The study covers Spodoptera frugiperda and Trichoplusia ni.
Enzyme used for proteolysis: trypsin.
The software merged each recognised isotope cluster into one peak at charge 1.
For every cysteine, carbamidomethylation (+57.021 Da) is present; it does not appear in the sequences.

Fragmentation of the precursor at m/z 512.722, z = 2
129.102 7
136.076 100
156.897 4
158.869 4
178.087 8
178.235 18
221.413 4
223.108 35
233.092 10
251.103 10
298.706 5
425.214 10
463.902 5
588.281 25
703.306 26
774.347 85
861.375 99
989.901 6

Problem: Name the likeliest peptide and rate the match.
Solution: YSADYYSR
Estimated confidence: 99%

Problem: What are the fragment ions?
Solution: {"imm(Y)": 136.076, "a2": 223.108, "b2-H2O": 233.092, "b2": 251.103, "y3": 425.214, "y4": 588.281, "y5": 703.306, "y6": 774.347, "y7": 861.375}

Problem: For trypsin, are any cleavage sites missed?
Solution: None were missed.

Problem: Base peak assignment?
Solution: m/z 136.076 is assigned as imm(Y), that is, the immonium ion of tyrosine.